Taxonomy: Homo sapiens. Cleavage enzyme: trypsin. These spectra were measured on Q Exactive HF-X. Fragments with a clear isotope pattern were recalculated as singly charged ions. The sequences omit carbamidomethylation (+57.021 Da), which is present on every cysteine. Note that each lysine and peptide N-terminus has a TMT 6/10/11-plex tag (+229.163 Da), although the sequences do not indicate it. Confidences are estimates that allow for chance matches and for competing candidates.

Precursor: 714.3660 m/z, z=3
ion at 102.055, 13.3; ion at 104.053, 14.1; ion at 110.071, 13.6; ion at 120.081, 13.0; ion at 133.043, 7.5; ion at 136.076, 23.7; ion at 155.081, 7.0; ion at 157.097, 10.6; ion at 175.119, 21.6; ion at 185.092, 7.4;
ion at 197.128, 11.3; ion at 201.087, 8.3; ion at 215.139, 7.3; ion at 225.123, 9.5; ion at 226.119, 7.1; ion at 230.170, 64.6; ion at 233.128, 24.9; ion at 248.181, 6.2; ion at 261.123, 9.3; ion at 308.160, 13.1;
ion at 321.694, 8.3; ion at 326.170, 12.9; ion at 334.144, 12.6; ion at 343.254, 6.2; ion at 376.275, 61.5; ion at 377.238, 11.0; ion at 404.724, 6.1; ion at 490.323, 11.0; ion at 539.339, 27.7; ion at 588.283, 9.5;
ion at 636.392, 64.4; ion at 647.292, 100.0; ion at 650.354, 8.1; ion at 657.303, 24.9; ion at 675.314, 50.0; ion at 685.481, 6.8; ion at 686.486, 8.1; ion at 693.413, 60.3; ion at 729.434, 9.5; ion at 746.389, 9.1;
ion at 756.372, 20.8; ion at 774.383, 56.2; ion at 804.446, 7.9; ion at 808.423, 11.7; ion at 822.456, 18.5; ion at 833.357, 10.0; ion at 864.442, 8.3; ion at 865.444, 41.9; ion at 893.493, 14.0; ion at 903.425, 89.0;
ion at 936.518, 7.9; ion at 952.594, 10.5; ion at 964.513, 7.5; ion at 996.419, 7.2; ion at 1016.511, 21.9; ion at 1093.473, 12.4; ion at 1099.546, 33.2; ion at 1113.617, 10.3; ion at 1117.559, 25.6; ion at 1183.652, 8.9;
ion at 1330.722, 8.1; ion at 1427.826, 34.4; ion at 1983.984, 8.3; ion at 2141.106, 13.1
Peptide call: DENSVELTMAEGPYK
Certainty: confident
PTMs: only the fixed ones
Formula: C87[13C]8H151N19[15N]2O32S
Matched intensity: 60%
Backbone bonds with an ion: 12 of 14
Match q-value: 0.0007
Taxon: Homo sapiens
Order taken from the database: D1-N3
Fragment assignments:
ion at 102.055, 13.3 [imm. E]; ion at 104.053, 14.1 [imm. M]; ion at 110.071, 13.6 [?]; ion at 120.081, 13.0 [?]; ion at 133.043, 7.5 [?]; ion at 136.076, 23.7 [imm. Y]; ion at 155.081, 7.0 [internal-GP]; ion at 157.097, 10.6 [?]; ion at 175.119, 21.6 [?]; ion at 185.092, 7.4 [?];
ion at 197.128, 11.3 [internal-LT-H2O]; ion at 201.087, 8.3 [internal-AE]; ion at 215.139, 7.3 [internal-LT]; ion at 225.123, 9.5 [?]; ion at 226.119, 7.1 [?]; ion at 230.170, 64.6 [whole tag]; ion at 233.128, 24.9 [internal-PY-CO]; ion at 248.181, 6.2 [?]; ion at 261.123, 9.3 [internal-PY]; ion at 308.160, 13.1 [?];
ion at 321.694, 8.3 [?]; ion at 326.170, 12.9 [?]; ion at 334.144, 12.6 [?]; ion at 343.254, 6.2 [?]; ion at 376.275, 61.5 [y1]; ion at 377.238, 11.0 [?]; ion at 404.724, 6.1 [?]; ion at 490.323, 11.0 [?]; ion at 539.339, 27.7 [y2]; ion at 588.283, 9.5 [b3];
ion at 636.392, 64.4 [y3]; ion at 647.292, 100.0 [?]; ion at 650.354, 8.1 [?]; ion at 657.303, 24.9 [b4-H2O]; ion at 675.314, 50.0 [b4]; ion at 685.481, 6.8 [?]; ion at 686.486, 8.1 [?]; ion at 693.413, 60.3 [y4]; ion at 729.434, 9.5 [?]; ion at 746.389, 9.1 [a5];
ion at 756.372, 20.8 [b5-H2O]; ion at 774.383, 56.2 [b5]; ion at 804.446, 7.9 [y5-H2O]; ion at 808.423, 11.7 [?]; ion at 822.456, 18.5 [y5]; ion at 833.357, 10.0 [?]; ion at 864.442, 8.3 [?]; ion at 865.444, 41.9 [?]; ion at 893.493, 14.0 [y6]; ion at 903.425, 89.0 [b6];
ion at 936.518, 7.9 [?]; ion at 952.594, 10.5 [?]; ion at 964.513, 7.5 [?]; ion at 996.419, 7.2 [?]; ion at 1016.511, 21.9 [b7]; ion at 1093.473, 12.4 [?]; ion at 1099.546, 33.2 [b8-H2O]; ion at 1113.617, 10.3 [?]; ion at 1117.559, 25.6 [b8]; ion at 1183.652, 8.9 [?];
ion at 1330.722, 8.1 [?]; ion at 1427.826, 34.4 [?]; ion at 1983.984, 8.3 [?]; ion at 2141.106, 13.1 [?]